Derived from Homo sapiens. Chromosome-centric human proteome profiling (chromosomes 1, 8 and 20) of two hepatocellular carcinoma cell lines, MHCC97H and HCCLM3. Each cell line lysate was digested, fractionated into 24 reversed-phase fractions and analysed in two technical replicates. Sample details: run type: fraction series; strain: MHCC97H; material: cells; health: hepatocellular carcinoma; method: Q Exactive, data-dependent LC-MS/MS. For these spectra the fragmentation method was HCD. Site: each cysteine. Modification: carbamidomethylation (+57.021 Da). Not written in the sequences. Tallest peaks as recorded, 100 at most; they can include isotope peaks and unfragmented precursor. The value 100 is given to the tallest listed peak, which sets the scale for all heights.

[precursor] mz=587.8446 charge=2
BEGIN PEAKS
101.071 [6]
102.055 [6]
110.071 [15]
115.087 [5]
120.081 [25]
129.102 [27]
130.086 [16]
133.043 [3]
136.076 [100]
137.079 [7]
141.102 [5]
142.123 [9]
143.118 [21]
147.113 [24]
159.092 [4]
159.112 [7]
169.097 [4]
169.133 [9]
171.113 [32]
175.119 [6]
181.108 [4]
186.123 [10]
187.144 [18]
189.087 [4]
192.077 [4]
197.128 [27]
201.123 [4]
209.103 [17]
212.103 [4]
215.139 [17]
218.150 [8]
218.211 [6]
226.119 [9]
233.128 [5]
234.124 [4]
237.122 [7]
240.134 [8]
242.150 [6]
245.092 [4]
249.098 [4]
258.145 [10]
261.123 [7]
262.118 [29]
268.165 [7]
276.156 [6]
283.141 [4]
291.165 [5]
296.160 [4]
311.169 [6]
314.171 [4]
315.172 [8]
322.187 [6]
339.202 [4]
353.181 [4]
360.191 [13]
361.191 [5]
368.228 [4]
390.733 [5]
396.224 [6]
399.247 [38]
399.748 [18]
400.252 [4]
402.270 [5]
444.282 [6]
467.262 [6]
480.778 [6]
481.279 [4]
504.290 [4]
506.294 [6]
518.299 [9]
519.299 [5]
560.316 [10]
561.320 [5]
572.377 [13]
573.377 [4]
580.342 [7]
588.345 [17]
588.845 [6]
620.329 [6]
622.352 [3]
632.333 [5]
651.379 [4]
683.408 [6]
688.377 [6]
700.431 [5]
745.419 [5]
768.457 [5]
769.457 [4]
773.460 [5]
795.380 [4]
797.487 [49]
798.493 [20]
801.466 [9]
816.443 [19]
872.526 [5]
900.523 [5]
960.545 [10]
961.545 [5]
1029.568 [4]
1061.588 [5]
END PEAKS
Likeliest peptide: ITYPQGLALAK
Match probability: 99%
Alternatives: none close
Modified residues: none
Molecular formula: C55H91N13O15
Precursor error: -0.9 ppm
Bond coverage: 8 of 10
From protein: Ras-related C3 botulinum toxin substrate 2 (RAC2, P15153)
Position in protein: 137-147
Peak identities: 101.071 is imm(Q), 129.102 is y1-H2O, 130.086 is y1-NH3, 136.076 is imm(Y), 137.079 is imm(Y) iso1, 147.113 is y1, 187.144 is a2, 197.128 is b2-H2O, 201.123 is y2-NH3, 215.139 is b2, 218.150 is y2, 242.150 is int GLA, 283.141 is int PQG, 360.191 is b3-H2O, 361.191 is b3-H2O iso1, 390.733 is y8-NH3²⁺, 396.224 is int PQGL, 399.247 is y8²⁺, 399.748 is y8²⁺ iso1, 400.252 is y8²⁺ iso2, 402.270 is y4, 467.262 is int PQGLA, 480.778 is y9²⁺, 481.279 is y9²⁺ iso1, 572.377 is y6, 573.377 is y6 iso1, 580.342 is int PQGLAL, 683.408 is y7-NH3, 700.431 is y7, 797.487 is y8, 798.493 is y8 iso1, 960.545 is y9, 961.545 is y9 iso1, 1061.588 is y10